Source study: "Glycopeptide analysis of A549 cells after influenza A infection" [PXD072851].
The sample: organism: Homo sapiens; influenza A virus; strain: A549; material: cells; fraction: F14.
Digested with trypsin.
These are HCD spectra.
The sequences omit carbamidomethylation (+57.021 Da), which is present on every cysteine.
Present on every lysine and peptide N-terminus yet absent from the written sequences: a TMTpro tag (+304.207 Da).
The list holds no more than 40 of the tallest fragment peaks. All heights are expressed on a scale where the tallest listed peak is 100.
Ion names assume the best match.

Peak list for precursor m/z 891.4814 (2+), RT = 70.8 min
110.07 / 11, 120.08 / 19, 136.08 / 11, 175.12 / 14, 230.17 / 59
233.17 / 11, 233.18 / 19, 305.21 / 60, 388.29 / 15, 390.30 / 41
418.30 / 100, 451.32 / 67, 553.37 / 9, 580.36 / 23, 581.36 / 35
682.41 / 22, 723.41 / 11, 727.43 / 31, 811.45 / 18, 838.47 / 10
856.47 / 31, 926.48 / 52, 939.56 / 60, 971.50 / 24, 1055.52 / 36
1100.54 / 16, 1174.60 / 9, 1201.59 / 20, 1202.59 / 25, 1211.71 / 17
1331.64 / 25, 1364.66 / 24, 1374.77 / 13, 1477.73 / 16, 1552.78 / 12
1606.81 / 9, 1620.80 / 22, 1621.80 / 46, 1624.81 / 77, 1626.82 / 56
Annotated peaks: 451.32: y1 +K, 580.36: y2 +E, 727.43: y3 +F, 856.47: y4 +E, 971.50: y5 +D, 1100.54: y6 +E, 1201.59: y7 +T, 1364.66: y8 +Y, 418.30: b1 +L, 581.36: b2 +Y, 682.41: b3 +T, 811.45: b4 +E, 926.48: b5 +D, 1055.52: b6 +E, 1202.59: b7 +F, 1331.64: b8 +E, 838.47: y4-H2O, 390.30: a1, 553.37: a2, 1174.60: a7, 120.08: imm. F, 136.08: imm. Y, 305.21: tag ion
Top hit: LYTEDEFEK 0.99
Modified residues: only the fixed ones
Molecular formula: C69[13C]14H126N12[15N]4O26
Precursor mass error: +5.7 ppm
Backbone bonds with an ion: 8 of 8